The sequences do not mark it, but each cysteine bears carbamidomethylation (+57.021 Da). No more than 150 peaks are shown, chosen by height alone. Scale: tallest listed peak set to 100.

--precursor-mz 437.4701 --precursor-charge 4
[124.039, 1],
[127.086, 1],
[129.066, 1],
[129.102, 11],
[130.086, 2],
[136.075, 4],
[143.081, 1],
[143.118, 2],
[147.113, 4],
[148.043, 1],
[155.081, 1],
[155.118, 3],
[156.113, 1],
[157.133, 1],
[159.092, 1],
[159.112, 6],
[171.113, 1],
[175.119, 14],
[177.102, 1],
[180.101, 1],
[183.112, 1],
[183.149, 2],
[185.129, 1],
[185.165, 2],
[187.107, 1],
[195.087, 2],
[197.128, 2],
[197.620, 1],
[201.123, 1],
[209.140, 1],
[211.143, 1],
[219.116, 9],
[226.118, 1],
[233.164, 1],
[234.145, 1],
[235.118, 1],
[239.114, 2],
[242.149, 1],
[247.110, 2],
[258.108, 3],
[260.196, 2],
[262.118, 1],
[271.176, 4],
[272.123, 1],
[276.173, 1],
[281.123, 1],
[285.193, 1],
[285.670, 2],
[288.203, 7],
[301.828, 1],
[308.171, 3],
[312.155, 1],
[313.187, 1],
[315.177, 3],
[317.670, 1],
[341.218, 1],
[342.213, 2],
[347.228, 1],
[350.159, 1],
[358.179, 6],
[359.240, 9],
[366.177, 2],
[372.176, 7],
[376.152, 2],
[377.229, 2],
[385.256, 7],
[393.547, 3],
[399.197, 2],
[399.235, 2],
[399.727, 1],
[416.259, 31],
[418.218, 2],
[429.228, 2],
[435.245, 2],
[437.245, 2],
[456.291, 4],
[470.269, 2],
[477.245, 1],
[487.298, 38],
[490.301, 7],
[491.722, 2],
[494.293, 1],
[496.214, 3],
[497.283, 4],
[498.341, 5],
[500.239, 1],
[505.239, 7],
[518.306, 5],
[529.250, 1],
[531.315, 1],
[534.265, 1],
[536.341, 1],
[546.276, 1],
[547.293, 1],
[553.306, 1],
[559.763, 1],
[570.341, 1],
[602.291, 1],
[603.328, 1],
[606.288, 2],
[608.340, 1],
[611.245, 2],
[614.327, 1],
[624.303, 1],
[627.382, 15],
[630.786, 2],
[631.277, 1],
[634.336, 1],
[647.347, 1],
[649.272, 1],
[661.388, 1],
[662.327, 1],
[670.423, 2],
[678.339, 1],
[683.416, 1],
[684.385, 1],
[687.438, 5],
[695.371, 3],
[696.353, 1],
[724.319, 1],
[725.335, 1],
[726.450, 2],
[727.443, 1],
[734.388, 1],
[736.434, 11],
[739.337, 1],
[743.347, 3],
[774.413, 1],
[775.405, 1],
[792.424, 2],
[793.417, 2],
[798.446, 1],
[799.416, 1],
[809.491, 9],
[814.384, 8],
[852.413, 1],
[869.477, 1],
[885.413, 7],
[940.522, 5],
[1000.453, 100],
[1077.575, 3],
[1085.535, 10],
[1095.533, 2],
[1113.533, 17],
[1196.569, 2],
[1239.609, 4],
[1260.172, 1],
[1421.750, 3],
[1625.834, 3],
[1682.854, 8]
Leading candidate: GGFKDTHAADLM(+15.99)AGALR (confident, 99%)
Intensity explained: 58% | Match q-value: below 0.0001 | Precursor neutral mass: 1745.851 Da | Stretches of unproven order: G1-F3, K4-D5
Matched peaks:
175.12	y_1
288.20	y_2
359.24	y_3
416.26	y_4
487.30	y_5
634.34	y_6
317.67	y_6^2
262.12	b_3
505.24	b_5
606.29	b_6
743.35	b_7
372.18	b_7^2
814.38	b_8
885.41	b_9
1000.45	b_10
1113.53	b_11
630.79	b_12^2
271.18	y_2-17
342.21	y_3-17
399.24	y_4-17
470.27	y_5-17
285.67	y_6-64^2
683.42	y_7-64
798.45	y_8-64
869.48	y_9-64
940.52	y_10-64
1077.58	y_11-64
1421.75	y_14-64
1625.83	y_16-64
725.34	b_7-18
491.72	b_10-18^2
1196.57	b_12-64
477.25	a_5
1085.54	a_11
129.07	internal AG
143.08	internal AA
157.13	internal AL-28
185.13	internal AL
239.11	internal TH
242.15	internal GAL
258.11	internal AAD
276.17	internal FK
313.19	internal AGAL
376.15	internal DLM(+15.99)

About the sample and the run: The sample was sourced from Sordaria macrospora. Conditions of this sample: strain: R19027 (wild type); genotype: wild type; genome: PRJNA391581; material: mycelium; time: 7 days; medium: BMM liquid medium; method: trypsin digestion, pH 8. Peptides were generated by digestion with trypsin.